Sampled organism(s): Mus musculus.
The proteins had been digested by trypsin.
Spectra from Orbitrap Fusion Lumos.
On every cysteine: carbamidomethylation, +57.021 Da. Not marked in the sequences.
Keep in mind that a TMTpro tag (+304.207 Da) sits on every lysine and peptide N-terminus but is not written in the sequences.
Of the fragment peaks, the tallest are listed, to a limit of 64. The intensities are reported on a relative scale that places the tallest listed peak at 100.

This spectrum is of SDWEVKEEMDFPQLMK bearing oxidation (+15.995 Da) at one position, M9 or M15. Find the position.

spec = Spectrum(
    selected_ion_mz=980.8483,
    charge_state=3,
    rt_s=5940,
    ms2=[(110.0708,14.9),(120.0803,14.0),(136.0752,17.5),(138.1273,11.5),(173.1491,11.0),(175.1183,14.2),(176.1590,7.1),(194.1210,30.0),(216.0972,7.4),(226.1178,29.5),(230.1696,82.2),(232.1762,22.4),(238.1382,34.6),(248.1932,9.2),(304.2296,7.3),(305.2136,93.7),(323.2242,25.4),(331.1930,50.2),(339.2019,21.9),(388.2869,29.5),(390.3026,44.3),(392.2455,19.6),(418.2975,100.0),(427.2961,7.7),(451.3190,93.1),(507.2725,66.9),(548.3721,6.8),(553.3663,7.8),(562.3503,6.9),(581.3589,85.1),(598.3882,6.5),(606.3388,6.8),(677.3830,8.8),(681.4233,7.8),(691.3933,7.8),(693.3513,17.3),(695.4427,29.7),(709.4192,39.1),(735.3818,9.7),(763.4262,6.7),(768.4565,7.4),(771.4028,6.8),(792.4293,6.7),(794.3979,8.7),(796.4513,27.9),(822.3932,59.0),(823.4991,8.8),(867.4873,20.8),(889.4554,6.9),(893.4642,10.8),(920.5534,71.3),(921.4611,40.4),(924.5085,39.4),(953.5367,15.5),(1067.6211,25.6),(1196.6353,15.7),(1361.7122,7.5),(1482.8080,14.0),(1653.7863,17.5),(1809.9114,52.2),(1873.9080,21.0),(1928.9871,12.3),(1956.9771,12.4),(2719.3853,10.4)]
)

The ions y3 at 695.4427, y5 at 920.5534 and y6 at 1067.6211 fit M9 and not M15. site: M9 | peptide: SDWEVKEEM(+15.99)DFPQLMK.

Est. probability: 0.99
Peak assignments:
| m/z | ion |
|---|---|
| 120.0803 | imm(F) |
| 305.2136 | whole tag |
| 339.2019 | int PQL |
| 392.2455 | b1 |
| 451.3190 | y1 |
| 507.2725 | b2 |
| 677.3830 | b6++ |
| 691.3933 | int KEE |
| 693.3513 | b3 |
| 695.4427 | y3 |
| 794.3979 | a4 |
| 822.3932 | b4 |
| 823.4991 | y4 |
| 893.4642 | a5 |
| 920.5534 | y5 |
| 921.4611 | b5 |
| 1067.6211 | y6 |
| 1482.8080 | b7 |
| 1809.9114 | b10-CH4SO |
| 1873.9080 | b10 |
| 1956.9771 | b11-CH4SO |